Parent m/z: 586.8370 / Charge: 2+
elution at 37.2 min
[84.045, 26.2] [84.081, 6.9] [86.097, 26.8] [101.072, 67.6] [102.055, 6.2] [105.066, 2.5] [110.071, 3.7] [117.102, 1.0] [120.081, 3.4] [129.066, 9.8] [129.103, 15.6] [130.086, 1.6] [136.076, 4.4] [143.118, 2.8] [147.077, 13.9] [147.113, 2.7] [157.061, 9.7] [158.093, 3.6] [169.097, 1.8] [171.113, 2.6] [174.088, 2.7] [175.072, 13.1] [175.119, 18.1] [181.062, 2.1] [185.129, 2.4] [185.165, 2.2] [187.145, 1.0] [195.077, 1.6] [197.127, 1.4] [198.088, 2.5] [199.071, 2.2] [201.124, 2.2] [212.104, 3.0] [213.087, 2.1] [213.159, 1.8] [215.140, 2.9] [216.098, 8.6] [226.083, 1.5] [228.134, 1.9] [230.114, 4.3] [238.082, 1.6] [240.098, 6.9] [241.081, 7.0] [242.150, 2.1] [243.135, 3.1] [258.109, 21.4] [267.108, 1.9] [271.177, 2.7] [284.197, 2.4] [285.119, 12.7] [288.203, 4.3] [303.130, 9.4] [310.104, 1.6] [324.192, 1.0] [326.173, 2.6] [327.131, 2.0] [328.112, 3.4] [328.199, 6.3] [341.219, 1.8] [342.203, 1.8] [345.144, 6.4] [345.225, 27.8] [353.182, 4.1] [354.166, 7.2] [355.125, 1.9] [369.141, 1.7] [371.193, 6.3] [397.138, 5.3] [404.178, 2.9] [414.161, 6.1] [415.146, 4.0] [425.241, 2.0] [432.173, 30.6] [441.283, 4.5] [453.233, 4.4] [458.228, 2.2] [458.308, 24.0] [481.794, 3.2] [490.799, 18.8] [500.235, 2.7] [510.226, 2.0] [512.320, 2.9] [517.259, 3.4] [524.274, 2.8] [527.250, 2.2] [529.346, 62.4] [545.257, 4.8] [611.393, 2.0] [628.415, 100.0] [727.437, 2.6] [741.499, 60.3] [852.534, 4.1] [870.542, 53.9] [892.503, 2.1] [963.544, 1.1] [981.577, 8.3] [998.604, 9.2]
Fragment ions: 175.12 = y1+, 288.20 = y2+, 345.23 = y3+, 458.31 = y4+, 529.35 = y5+, 628.42 = y6+, 741.50 = y7+, 870.54 = y8+, 998.60 = y9+, 175.07 = b2+, 303.13 = b3+, 432.17 = b4+, 545.26 = b5+, 158.09 = y1-NH3+, 271.18 = y2-NH3+, 328.20 = y3-NH3+, 441.28 = y4-NH3+, 512.32 = y5-NH3+, 611.39 = y6-NH3+, 852.53 = y8-H2O+, 981.58 = y9-NH3+, 490.80 = y9-H2O++, 157.06 = b2-H2O+, 285.12 = b3-H2O+, 414.16 = b4-H2O+, 415.15 = b4-NH3+, 527.25 = b5-H2O+, 147.08 = a2+, 404.18 = a4+, 517.26 = a5+, 143.12 = internal VA-CO, 171.11 = internal VA, 185.13 = internal AL, 185.17 = internal IV-CO, 198.09 = internal SQ-H2O, 213.16 = internal IV, 215.14 = internal EI-CO, 216.10 = internal SQ, 230.11 = internal QE-CO, 240.10 = internal QE-H2O, 242.15 = internal ALG, 243.14 = internal EI, 258.11 = internal QE, 284.20 = internal IVA, 324.19 = internal EIV-H2O, 341.22 = internal VALG, 342.20 = internal EIV, 353.18 = internal QEI-H2O, 371.19 = internal QEI, 458.23 = internal SQEI, 84.05 = immonium E-H2O, 86.10 = immonium L/I, 101.07 = immonium Q, 102.06 = immonium E
Peptide matches:
- SSQEIVALGLR 0.65
- SSQELVALGLR 0.30
Measured neutral mass: 1171.659 Da

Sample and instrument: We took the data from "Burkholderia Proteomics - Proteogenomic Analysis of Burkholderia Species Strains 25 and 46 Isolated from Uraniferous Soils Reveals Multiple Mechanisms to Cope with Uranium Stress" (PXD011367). The biological source of the sample is Burkholderia sp. H5.7(2011). Cell pellets lysed in SDS buffer with freeze-thaw and bead beating; SDS-PAGE lanes cut into four sections, in-gel trypsin digestion; nanoLC C18 60 min gradient, Q Exactive HF data-dependent MS/MS; three technical replicates. Recorded for this sample: strain: SRS-46; genome: SAMN08567954; material: cells; treatment: untreated (no uranium); dose: 0 µM uranium; time: 1 day; medium: 4 M medium with 0.04% yeast extract. Digestion enzyme: trypsin.